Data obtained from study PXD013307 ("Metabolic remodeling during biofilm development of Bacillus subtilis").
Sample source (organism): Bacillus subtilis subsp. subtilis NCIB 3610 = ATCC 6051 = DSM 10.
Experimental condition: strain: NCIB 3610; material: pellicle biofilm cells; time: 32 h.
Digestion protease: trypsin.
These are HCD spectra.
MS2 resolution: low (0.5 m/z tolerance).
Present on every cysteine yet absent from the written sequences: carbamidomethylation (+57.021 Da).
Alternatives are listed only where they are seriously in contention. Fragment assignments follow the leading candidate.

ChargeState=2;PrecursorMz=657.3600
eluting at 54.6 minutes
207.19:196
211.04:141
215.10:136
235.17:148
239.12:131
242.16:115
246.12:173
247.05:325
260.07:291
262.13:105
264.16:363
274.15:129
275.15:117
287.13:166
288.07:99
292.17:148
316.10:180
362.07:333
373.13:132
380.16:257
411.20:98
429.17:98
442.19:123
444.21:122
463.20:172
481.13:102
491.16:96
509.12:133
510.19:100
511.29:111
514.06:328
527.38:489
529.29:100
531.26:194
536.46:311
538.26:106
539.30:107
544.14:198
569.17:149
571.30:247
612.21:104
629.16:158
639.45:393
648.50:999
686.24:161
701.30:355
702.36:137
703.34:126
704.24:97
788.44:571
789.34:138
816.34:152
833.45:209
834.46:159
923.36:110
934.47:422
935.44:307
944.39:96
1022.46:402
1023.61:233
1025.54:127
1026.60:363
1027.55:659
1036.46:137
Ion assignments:
y2: 260.07
y3: 373.13
y4: 444.21
y5: 531.26
y7: 701.30
y8: 788.44
y9: 935.44
y10: 1022.46
b2: 292.17
y2-H2O: 242.16
b3-NH3: 362.07
b4-NH3: 509.12
b9-H2O: 923.36
b10-H2O: 1036.46
a2: 264.16
parent-H2O²⁺: 648.50
y7 13C: 702.36
y8 13C: 789.34
y10 13C: 1023.61
Call: QYSFSGLSALLK
Chance of being right: 99%
Elemental formula: C61H96N14O18
Theoretical neutral mass: 1312.7027 Da
Precursor mass error: +2.1 ppm
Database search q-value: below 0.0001
From protein: Polyketide synthase PksN (pksN, O31782)
Position in protein: 3598-3609
Observed mass: 1312.705 Da
Residues the ladder does not order: Q1-Y2, G6-L7, L11-K12